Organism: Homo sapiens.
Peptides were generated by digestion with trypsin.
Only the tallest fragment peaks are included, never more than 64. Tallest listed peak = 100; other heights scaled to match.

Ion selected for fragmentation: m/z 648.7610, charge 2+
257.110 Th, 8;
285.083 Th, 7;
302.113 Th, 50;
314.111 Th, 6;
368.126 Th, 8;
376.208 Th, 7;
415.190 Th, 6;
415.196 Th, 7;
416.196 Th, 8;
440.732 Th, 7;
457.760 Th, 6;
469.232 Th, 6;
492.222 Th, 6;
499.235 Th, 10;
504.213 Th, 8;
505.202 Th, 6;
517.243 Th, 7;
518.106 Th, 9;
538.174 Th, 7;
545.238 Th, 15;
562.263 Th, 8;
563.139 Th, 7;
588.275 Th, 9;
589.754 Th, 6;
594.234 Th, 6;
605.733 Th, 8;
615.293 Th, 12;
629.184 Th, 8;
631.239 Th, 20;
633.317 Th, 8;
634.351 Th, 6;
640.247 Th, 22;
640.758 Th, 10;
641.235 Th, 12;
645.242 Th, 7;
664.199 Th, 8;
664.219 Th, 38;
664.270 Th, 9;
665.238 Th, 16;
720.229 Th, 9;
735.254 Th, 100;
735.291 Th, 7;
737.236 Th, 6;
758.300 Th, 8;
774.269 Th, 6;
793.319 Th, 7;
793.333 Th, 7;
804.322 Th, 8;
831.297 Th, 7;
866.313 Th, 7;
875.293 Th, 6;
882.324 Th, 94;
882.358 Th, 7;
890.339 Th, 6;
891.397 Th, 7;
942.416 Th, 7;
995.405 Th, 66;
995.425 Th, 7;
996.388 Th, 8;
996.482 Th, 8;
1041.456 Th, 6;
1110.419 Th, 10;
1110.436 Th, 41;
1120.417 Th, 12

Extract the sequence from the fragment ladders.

With a charge of 2+, the precursor at m/z 648.7610 amounts to 1295.507 Da as a neutral molecule.

y ladder from the C-terminus, baseline water + proton = 19.018:
y? 664.219: +645.201 = an unread stretch
y? 735.254: +71.035 = A
y? 882.324: +147.070 = F
y? 995.405: +113.081 = L/I
y? 1110.436: +115.031 = D
The whole peptide (MH+) lies 186.08 above the last y ion, matching W

From a start of one proton (1.007), the b ions read from the N-terminal end:
b2 302.113: +301.106 = a gap that could be D + W
b3 415.196: +113.083 = L/I
b4 562.263: +147.067 = F
b6 793.333: +231.070 = a gap that could be A + C(+57.02)
Final b -> MH+ less water: 485.17 = an unread stretch

Across the two ladders, b 793.333 to the complement of y 664.219: 160.03 = C(+57.02)

Together the steps give WDLFAC[Carbamidomethyl][485.17], with each open stretch written as its mass. L is written for L/I.

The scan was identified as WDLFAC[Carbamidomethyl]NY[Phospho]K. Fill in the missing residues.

485.17 Da is NY[Phospho]K, whose residues add up to 485.168.
The whole peptide comes to 1295.505 Da, against 1295.507 measured.

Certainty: 99%
Ion assignments: 302.113: b2 | 368.126: y5^2+ | 415.196: b3 | 562.263: b4 | 615.293: b5-H2O | 640.247: precursor-NH3^2+ | 664.219: y4 | 735.254: y5 | 793.333: b6 | 882.324: y6 | 890.339: b7-NH3 | 995.405: y7 | 1110.436: y8